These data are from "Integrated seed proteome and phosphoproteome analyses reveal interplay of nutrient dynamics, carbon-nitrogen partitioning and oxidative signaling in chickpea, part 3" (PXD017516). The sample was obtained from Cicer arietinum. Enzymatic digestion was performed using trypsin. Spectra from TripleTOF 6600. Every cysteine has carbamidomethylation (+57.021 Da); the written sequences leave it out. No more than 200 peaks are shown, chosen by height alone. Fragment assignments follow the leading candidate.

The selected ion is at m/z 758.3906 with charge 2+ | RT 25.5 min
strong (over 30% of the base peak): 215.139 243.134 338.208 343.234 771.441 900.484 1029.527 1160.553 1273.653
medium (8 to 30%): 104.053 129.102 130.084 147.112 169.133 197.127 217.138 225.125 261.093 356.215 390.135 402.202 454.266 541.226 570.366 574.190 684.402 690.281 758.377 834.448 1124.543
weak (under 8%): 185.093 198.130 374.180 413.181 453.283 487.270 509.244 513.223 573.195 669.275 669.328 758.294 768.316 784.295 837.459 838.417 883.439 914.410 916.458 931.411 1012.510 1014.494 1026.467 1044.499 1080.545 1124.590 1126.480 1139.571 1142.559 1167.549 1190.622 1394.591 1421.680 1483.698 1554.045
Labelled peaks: 104.05 imm. M; 129.10 y1-H2O; 130.08 y1-NH3; 147.11 y1; 169.13 PV-CO internal; 197.13 PV internal; 215.14 a2; 225.13 b2-H2O; 243.13 b2; 261.09 ME internal; 338.21 b3-H2O; 343.23 y3; 356.22 b3; 390.14 MEE internal; 453.28 y4-H2O; 454.27 y4-NH3; 570.37 y5; 684.40 y6; 771.44 y7; 883.44 y8-NH3; 900.48 y8; 1012.51 y9-NH3; 1029.53 y9; 1142.56 y10-H2O; 1160.55 y10; 1273.65 y11
Suggested sequence: EILMEESNVQPVK
Confidence: firm, 99%
Other possibilities: none in contention
Chemical formula: C65H110N16O23S
Mass error: +1.1 ppm
Share of listed intensity explained: 74%
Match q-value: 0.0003
Measured neutral mass: 1514.767 Da
Residues whose order the peaks leave open: E1-I2, V9-Q10, P11-V12